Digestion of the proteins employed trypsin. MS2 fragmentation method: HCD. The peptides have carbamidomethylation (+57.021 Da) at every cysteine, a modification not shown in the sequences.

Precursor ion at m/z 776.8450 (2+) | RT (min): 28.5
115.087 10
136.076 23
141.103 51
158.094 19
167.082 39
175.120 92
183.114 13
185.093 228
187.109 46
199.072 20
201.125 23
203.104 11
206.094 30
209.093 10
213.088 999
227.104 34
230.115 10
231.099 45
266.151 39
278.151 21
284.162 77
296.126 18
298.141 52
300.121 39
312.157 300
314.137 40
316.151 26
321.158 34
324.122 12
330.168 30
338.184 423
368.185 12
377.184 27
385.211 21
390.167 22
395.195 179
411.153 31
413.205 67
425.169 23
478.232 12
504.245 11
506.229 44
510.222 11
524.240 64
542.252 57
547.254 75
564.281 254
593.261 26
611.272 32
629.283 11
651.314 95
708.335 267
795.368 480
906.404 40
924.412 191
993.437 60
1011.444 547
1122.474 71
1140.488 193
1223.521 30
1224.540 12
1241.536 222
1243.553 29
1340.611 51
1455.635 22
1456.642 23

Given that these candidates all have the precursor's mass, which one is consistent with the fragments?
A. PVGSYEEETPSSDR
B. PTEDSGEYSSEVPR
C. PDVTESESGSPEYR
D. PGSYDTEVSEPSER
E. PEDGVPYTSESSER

Option C.

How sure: 0.99
Annotated peaks:
136.076  imm Y
158.094  y1-NH3
175.120  y1
183.114  VT-H2O internal
185.093  a2
201.125  VT internal
203.104  TE-CO internal
209.093  PE-H2O internal
213.088  b2
227.104  PE internal
231.099  TE internal
284.162  a3
296.126  SPE-H2O internal
298.141  DVT-H2O internal
312.157  b3
314.137  SPE internal
316.151  DVT internal
321.158  y2-NH3
330.168  VTE internal
338.184  y2
385.211  a4
390.167  PEY internal
395.195  b4-H2O
413.205  b4
506.229  y9++
524.240  b5-H2O
542.252  b5
547.254  y4-NH3
564.281  y4
611.272  b6-H2O
629.283  b6
651.314  y5
708.335  y6
795.368  y7
906.404  y8-H2O
924.412  y8
993.437  y9-H2O
1011.444  y9
1122.474  y10-H2O
1140.488  y10
1223.521  y11-H2O
1241.536  y11
1340.611  y12
1455.635  y13
1456.642  y13 M+1